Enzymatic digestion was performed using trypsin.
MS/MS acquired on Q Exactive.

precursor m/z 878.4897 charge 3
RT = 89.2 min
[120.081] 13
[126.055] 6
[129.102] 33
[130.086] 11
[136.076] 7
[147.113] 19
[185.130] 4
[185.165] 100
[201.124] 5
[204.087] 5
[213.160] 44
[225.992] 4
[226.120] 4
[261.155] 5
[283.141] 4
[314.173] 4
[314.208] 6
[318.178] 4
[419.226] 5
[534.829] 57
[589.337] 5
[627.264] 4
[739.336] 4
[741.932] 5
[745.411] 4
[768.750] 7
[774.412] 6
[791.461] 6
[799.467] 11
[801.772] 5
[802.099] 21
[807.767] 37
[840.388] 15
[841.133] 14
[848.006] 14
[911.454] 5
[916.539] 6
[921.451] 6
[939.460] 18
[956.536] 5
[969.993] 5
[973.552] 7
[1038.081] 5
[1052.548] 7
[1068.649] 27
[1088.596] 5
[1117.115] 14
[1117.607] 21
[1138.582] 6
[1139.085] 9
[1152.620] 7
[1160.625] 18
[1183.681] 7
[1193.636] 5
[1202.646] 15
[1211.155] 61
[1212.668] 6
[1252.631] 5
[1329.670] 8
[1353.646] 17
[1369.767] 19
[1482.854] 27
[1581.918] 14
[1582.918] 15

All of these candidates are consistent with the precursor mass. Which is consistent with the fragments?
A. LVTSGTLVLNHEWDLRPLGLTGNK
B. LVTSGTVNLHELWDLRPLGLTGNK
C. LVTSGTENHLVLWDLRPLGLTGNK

Select C (LVTSGTENHLVLWDLRPLGLTGNK).

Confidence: very likely
Peak labels: 185.165 is a2, 1211.155 is y22++, 534.829 is y10++, 213.160 is b2, 807.767 is y22+++, 129.102 is y1-H2O, 1068.649 is y10, 1482.854 is y13, 147.113 is y1, 1369.767 is y12, 1160.625 is y21++, 939.460 is b9, 1202.646 is y22-NH3++, 1582.918 is y14 isotope, 848.006 is y15++, 1117.115 is y20++, 1581.918 is y14, 130.086 is y1-NH3, 799.467 is y8, 1052.548 is b10, 1183.681 is y11, 973.552 is y17++, 791.461 is y14++, 314.208 is b3, 916.539 is y16++, 921.451 is b9-H2O, 1038.081 is y18++, 1088.596 is y19++, 201.124 is int. VT, 419.226 is y4, 741.932 is y13++, 911.454 is a9, 589.337 is y6, 261.155 is y2, 318.178 is y3